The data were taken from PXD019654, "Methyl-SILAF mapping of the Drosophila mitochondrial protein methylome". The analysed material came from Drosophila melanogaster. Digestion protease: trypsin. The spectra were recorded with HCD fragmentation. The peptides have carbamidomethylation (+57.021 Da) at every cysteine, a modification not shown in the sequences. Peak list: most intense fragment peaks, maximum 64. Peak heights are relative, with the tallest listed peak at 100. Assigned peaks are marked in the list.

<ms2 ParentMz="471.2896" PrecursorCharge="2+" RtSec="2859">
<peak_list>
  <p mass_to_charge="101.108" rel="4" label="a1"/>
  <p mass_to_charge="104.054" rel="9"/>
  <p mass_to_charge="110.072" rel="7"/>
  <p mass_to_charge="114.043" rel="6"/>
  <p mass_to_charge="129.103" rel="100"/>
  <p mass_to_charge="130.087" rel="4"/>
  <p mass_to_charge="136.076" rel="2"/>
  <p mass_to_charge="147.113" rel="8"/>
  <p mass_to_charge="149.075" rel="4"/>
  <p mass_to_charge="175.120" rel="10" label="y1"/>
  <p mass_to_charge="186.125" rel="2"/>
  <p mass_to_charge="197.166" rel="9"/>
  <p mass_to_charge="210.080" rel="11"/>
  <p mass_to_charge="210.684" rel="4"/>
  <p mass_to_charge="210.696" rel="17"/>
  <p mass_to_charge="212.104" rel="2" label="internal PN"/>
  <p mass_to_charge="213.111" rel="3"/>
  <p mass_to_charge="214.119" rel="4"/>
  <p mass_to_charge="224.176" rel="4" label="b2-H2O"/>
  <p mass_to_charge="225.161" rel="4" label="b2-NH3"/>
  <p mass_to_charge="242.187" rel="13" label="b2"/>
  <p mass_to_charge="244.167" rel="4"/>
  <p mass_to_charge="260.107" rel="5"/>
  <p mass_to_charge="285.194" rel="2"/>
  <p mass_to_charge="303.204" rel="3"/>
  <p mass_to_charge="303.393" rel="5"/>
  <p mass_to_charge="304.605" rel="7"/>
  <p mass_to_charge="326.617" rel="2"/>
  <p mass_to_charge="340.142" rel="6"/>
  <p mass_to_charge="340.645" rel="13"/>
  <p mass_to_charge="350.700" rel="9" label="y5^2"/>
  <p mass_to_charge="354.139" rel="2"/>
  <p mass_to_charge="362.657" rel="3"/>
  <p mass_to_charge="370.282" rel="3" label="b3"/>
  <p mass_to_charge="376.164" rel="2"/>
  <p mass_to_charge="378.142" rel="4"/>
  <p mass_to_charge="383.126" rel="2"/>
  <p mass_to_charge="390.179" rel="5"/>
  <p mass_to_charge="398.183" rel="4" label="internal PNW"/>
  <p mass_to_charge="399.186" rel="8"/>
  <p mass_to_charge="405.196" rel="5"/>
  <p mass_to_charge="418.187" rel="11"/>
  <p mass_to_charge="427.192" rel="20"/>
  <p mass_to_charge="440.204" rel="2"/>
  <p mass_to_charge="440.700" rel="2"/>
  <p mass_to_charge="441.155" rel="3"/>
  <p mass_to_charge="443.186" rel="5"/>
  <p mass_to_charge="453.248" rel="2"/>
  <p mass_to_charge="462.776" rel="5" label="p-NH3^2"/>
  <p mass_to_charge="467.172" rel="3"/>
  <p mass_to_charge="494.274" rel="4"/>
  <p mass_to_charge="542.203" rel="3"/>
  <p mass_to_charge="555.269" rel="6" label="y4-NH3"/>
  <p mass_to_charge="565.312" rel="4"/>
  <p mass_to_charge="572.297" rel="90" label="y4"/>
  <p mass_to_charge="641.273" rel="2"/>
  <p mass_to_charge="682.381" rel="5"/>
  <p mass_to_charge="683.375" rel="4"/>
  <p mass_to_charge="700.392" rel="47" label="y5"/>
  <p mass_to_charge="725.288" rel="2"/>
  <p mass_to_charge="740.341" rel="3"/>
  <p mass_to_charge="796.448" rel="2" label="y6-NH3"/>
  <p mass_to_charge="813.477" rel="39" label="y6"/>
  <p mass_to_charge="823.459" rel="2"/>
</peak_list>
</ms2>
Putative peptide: KLKPNWR
Est. probability: 95%
Calculated monoisotopic mass: 940.5607 Da
Mass error: +4.2 ppm
Explained intensity: 41%
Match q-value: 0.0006
Observed mass: 940.565 Da
Stretches of unproven order: P4-W6